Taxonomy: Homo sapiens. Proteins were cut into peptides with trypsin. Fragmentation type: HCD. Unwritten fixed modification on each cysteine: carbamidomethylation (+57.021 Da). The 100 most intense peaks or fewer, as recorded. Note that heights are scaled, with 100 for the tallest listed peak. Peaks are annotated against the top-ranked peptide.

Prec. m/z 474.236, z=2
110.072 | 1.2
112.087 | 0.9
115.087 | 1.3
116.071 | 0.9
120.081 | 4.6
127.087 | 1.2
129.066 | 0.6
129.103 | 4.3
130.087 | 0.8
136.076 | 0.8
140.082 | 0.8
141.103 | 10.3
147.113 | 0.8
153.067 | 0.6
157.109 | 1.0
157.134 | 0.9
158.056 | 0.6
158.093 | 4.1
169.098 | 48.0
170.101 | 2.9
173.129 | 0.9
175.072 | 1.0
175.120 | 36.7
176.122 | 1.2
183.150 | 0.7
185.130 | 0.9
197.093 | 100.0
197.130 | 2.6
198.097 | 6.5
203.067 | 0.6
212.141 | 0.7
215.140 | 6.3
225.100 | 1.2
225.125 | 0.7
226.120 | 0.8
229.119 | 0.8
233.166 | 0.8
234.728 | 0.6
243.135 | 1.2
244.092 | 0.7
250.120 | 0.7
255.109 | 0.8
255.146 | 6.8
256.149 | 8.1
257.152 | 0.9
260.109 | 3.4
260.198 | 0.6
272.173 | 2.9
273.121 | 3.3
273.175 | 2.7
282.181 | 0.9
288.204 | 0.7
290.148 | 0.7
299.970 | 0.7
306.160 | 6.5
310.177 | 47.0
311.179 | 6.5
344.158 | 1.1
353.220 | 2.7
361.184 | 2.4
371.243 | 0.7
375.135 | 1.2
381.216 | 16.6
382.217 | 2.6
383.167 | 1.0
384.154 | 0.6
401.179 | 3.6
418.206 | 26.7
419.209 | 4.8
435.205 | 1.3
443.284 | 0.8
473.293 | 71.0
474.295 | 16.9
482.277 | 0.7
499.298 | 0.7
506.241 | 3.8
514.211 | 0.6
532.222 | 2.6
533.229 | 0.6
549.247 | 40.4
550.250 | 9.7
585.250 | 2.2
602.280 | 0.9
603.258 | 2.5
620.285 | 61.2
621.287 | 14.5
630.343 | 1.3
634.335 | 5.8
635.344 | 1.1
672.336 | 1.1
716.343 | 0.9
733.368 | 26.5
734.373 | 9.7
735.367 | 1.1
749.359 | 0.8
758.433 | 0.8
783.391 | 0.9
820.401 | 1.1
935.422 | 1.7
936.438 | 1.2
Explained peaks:
ion	m/z
y1 +R	175.120
y2 +D	290.148
y3 +A	361.184
y4 +G	418.206
y5 +M	549.247
y6 +A	620.285
y7 +L	733.368
y1-H2O	157.109
y1-NH3	158.093
y2-NH3	273.121
y3-NH3	344.158
y4-NH3	401.179
y5-NH3	532.222
y6-H2O	602.280
y6-NH3	603.258
y7-NH3	716.343
b2-H2O	197.093
b3-H2O	310.177
b4-H2O	381.216
a1	116.071
int. GA	129.066
int. AL-CO	157.134
int. AL	185.130
int. GAD	244.092
int. AMG	260.109
int. MGAD	375.135
immonium R-NH3	112.087
y1 isotope	176.122
b2-H2O isotope	198.097
b3-H2O isotope	311.179
b4-H2O isotope	382.217
y4 isotope	419.209
y5-NH3 isotope	533.229
y5 isotope	550.250
y6 isotope	621.287
y7 isotope	734.373
Potential peptides:
  [+42.0106]-TALAMGADR (high)
Modifications: acetylation on the N-terminus | Molecular formula: C38H66N12O14S | Calculated mass: 946.4542 Da | Bonds covered: 7 of 8 | Protein: Electron transfer flavoprotein subunit beta (ETFB, P38117) | Precursor neutral mass: 946.457 Da | Order not fixed by the main ion series: T1-A2